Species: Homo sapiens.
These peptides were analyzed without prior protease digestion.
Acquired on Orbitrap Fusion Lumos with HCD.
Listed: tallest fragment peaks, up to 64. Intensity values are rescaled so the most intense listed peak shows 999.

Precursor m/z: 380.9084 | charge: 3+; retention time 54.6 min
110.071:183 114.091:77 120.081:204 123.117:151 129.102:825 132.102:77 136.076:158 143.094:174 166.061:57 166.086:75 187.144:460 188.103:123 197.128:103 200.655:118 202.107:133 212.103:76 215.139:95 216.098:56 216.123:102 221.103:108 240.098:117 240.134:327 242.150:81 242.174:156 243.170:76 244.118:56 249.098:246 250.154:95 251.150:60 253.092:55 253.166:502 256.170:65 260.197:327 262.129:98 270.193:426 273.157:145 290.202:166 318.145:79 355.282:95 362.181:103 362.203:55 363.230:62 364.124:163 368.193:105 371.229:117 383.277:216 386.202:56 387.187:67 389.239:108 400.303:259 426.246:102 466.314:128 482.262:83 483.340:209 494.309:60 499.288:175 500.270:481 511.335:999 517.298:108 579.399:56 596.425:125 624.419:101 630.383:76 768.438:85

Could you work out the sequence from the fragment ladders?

The precursor appears at m/z 380.9084 with charge 3+; its neutral mass is 1139.703 Da.

y-ion ladder, read starting at the C-terminus, from H2O plus a proton (19.018):
y1 132.102: +113.084 = L/I
y2 260.197: +128.095 = K
y3 389.239: +129.042 = E
y4 517.298: +128.059 = Q
y5 630.383: +113.085 = L/I
Going from the last y ion to the whole peptide (MH+): 510.33 = an unassigned stretch

For the b series, read from the N-terminus and start from a proton (1.007):
b2 270.193: +269.186 = a gap that may be L/I + R (this step gives no order)
b3 383.277: +113.084 = L/I
b4 511.335: +128.058 = Q
b5 624.419: +113.084 = L/I

What the steps support is {269.186}LQLQEKL; they leave the rest open. Each L may be isoleucine.

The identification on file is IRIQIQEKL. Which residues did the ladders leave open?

269.186: IR, 269.185 by calculation
Whole peptide: calculated 1139.703 Da, measured 1139.703.

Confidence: 0.99
Labelled peaks: 511.335 (b4), 253.166 (b2-NH3), 500.270 (y4-NH3), 270.193 (b2), 260.197 (y2), 383.277 (b3), 483.340 (a4), 499.288 (y4-H2O), 596.425 (a5), 371.229 (y3-H2O), 389.239 (y3), 517.298 (y4), 368.193 (int(QEK-H2O)), 624.419 (b5), 355.282 (a3), 114.091 (y1-H2O), 132.102 (y1), 243.170 (y2-NH3), 630.383 (y5), 256.170 (b4++), 494.309 (b4-NH3), 386.202 (int(QEK))